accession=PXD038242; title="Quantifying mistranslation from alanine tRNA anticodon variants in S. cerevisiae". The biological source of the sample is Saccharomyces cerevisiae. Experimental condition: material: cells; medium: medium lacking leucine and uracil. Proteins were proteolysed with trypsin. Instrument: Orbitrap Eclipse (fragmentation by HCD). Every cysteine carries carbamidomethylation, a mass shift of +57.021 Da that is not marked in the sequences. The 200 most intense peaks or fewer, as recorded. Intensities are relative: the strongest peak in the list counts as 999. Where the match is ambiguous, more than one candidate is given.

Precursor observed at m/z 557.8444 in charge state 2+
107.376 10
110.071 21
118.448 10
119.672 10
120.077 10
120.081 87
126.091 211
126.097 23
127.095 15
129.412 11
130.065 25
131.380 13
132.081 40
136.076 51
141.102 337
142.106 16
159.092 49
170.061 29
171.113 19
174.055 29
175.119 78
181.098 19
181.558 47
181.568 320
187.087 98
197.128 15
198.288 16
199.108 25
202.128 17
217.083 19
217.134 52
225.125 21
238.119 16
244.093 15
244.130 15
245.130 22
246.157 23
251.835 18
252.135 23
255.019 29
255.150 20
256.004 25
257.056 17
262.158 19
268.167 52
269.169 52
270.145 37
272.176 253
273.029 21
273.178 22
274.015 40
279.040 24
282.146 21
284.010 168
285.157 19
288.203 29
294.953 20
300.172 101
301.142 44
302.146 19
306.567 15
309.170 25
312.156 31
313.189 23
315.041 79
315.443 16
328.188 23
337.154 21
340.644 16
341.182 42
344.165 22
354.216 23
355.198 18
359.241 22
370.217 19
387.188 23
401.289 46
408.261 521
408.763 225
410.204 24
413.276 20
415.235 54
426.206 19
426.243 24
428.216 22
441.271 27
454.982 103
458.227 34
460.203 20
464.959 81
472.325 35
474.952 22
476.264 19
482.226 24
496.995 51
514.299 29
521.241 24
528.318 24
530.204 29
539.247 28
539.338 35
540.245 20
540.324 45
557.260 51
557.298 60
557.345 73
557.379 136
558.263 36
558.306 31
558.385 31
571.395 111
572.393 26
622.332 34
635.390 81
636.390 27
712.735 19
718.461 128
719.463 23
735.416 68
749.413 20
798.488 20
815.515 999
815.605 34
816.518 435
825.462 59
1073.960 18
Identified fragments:
120.081  immonium F
126.091  immonium K(ac)-NH3
127.095  immonium K(ac)-NH3 iso1
159.092  immonium W
175.119  y1
272.176  a2
273.178  a2 iso1
288.203  y2
300.172  b2
401.289  y3
408.261  y6^2
408.763  y6^2 iso1
415.235  internal-PFK(+42.01)
528.318  internal-PFK(+42.01)I
571.395  y4
572.393  y4 iso1
718.461  y5
719.463  y5 iso1
798.488  y6-NH3
815.515  y6
816.518  y6 iso1
Call: LWPFK(+42.01)ILR (0.99)
PTMs: acetylation on K5 | Precursor error: +3.9 ppm | Share of listed intensity explained: 46% | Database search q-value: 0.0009 | Neutral mass: 1113.674 Da | Residues the ladder does not order: L1-W2